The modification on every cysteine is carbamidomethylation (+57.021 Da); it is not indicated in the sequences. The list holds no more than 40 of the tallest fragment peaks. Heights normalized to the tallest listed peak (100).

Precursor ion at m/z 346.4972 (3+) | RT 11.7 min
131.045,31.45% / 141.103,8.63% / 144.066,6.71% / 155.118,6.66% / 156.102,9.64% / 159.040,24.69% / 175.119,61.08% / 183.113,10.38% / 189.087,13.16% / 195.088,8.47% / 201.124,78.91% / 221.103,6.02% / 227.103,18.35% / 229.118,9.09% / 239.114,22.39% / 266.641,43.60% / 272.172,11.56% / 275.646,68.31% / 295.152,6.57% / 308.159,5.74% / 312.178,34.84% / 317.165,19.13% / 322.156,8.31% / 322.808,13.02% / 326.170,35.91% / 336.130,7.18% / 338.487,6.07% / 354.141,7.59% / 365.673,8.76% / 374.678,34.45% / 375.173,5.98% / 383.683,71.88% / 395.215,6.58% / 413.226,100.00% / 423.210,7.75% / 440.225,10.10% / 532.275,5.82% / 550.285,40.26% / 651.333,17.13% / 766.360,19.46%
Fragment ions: y3 at 413.226, internal ID-28 at 201.124, y6^2 at 383.683, y4^2 at 275.646, y1 at 175.119, y4-18^2 at 266.641, y4 at 550.285, y5^2 at 326.170, y2 at 312.178, y6-18^2 at 374.678, a1 at 131.045, b1 at 159.040, internal TH at 239.114, y6 at 766.360, y5-18^2 at 317.165, y5 at 651.333, y7^2 at 440.225, internal ID at 229.118, internal DTH at 354.141, internal DTH-18 at 336.130, y3-18 at 395.215, y2-17 at 295.152, internal TH-18 at 221.103, y6-17^2 at 375.173, y4-18 at 532.275
Proposed peptides:
1. (carb)-DIDTHTHR (confidence 0.99)
Molecular formula: C41H64N16O16
Calculated mass: 1036.4686 Da
Cleavages seen: 7 of 7
From protein: ATP-dependent RNA helicase DDX42 (DDX42, Q86XP3)
Position in protein: 578-585
Neutral mass: 1036.470 Da
Residues whose order the peaks leave open: none

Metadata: Sample species: Homo sapiens. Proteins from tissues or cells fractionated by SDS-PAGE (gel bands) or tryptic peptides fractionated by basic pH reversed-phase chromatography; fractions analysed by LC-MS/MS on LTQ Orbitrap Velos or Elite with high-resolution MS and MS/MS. Sample details: clinical group: histologically normal; time: adult; material: CD4+ T cells; extract: basic reversed-phase peptide fractionation; method: basic reversed-phase fractionation, LTQ Orbitrap Elite; fraction: 02. Protein cleavage by trypsin. Which fragmentation method? HCD.